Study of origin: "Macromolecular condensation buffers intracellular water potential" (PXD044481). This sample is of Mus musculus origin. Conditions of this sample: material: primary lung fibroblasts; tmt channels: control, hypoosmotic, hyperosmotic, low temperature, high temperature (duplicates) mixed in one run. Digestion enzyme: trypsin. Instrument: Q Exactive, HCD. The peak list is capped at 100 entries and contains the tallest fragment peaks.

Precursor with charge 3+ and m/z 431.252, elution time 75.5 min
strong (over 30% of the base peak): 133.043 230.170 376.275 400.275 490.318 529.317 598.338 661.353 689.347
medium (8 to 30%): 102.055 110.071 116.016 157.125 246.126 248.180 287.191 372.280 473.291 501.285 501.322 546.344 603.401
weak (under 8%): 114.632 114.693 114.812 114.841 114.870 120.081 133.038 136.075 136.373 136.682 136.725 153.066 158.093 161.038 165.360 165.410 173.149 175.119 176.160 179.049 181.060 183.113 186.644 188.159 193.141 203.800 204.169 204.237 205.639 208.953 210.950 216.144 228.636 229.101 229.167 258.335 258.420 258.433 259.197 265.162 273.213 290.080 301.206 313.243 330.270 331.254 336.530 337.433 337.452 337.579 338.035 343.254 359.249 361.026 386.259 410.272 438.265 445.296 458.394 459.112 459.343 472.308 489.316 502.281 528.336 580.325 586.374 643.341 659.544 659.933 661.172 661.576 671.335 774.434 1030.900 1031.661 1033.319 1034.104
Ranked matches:
1) [TMT6plex]-GLEC[Carbamidomethyl]INK[TMT6plex] | 0.99
PTMs: a TMT 6/10/11-plex tag on the N-terminus, carbamidomethylation on C4 and a TMT 6/10/11-plex tag on K7; Elemental formula: C50[13C]8H100N12[15N]2O16S; Matched intensity: 65%; Bond coverage: 6 of 6; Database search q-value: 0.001; Residues whose order the peaks leave open: none
Assigned peaks: E immonium = 102.055, C(cam) immonium = 133.043, tag ion = 230.170, a1 = 259.197, b1 = 287.191, int EC[Carbamidomethyl] = 290.080, y1-NH3 = 359.249, a2 = 372.280, y1 = 376.275, b2 = 400.275, y2-H2O = 472.308, y2-NH3 = 473.291, y2 = 490.318, a3 = 501.322, b3 = 529.317, y3-NH3 = 586.374, y3 = 603.401, a4 = 661.353, b4-H2O = 671.335, b4 = 689.347